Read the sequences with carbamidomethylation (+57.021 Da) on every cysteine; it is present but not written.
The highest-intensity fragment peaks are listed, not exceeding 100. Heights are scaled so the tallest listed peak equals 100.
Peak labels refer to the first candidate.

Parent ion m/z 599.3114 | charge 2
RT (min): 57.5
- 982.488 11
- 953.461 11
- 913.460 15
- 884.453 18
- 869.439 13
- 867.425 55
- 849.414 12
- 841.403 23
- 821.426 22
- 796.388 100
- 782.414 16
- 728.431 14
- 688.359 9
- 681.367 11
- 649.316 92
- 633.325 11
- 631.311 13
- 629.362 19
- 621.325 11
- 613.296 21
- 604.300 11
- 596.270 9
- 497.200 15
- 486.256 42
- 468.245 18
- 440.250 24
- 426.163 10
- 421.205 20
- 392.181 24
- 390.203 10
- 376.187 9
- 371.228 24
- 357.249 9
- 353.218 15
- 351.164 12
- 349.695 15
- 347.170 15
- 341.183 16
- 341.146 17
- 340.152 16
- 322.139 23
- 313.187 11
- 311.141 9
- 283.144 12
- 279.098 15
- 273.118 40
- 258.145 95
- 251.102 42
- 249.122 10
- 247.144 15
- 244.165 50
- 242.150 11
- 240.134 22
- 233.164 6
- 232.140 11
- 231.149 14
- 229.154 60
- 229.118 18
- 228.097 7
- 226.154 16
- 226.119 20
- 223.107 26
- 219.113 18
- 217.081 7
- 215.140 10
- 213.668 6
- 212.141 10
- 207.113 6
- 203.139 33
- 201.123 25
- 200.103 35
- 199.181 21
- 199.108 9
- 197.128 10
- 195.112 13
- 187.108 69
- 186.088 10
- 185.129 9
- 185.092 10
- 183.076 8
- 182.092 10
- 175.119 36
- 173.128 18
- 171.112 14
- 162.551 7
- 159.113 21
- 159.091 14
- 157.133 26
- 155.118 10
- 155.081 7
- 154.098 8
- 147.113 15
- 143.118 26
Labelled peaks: y2-H2O = 185.129 | y2 = 203.139 | b2-H2O = 240.134 | b2 = 258.145 | y3-H2O = 313.187 | internal-FAQ = 347.170 | b3-H2O = 353.218 | b3 = 371.228 | internal-LDY = 392.181 | internal-DYF = 426.163 | b4-H2O = 468.245 | b4 = 486.256 | internal-DYFA = 497.200 | a5 = 621.325 | b5-H2O = 631.311 | b5 = 649.316 | b6 = 796.388 | b7-H2O = 849.414 | b7 = 867.425
Possible peptides:
1. KELDYFAQAL - 90%
2. EKLDYFAQAL - 5%
Mods: none
Share of listed intensity explained: 33%
Bonds covered: 7 of 9
Protein: Phosphoglycerate kinase (MMYC01_206016, A0A175W3X8)
Residues: 192-201
Neutral mass: 1196.608 Da

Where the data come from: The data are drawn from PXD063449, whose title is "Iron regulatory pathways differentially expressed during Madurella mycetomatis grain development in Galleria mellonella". The biological material was derived from Madurella mycetomatis. Recorded for this sample: strain: MM55; material: mycelia; treatment: iron limitation; time: 7 days; medium: iron-deplete yeast nitrogen base with glucose and glutamine, pH 6.5; extract: SDS lysate, FASP tryptic digest. enzyme=trypsin. Fragmentation by HCD; spectra measured on Q Exactive.